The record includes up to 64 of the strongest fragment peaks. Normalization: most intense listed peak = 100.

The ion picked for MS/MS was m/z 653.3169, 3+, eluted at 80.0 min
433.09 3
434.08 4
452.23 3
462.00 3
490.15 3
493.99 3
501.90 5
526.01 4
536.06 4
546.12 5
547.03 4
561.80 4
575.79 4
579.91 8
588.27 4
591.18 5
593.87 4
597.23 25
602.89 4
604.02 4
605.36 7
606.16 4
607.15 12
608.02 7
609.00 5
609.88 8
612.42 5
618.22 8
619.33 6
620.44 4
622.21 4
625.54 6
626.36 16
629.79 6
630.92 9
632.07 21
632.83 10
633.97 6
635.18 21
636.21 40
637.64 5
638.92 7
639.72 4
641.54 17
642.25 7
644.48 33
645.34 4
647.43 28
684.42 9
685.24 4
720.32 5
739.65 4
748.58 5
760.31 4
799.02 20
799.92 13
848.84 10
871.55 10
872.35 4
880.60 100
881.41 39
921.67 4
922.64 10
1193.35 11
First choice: (+26.02)-ATYTQTHM(+15.99)DFIIEAFK (prob. 0.80)
Precursor neutral mass: 1956.929 Da
Peak annotations:
591.18  b5
607.15  y5
647.43  parent-18(3+)
684.42  y11(2+)
720.32  y6
748.58  y12(2+)
799.02  y13(2+)
871.55  y14-18(2+)
880.60  y14(2+)

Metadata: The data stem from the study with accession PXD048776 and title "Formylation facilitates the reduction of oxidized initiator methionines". The sample derives from Escherichia coli. The sample: method: C18 nanoLC, Orbitrap Fusion Lumos, positive mode, DDA CID. enzyme=trypsin. Note that fragmentation was by CID. Expect fragment mass errors of up to 0.5 m/z.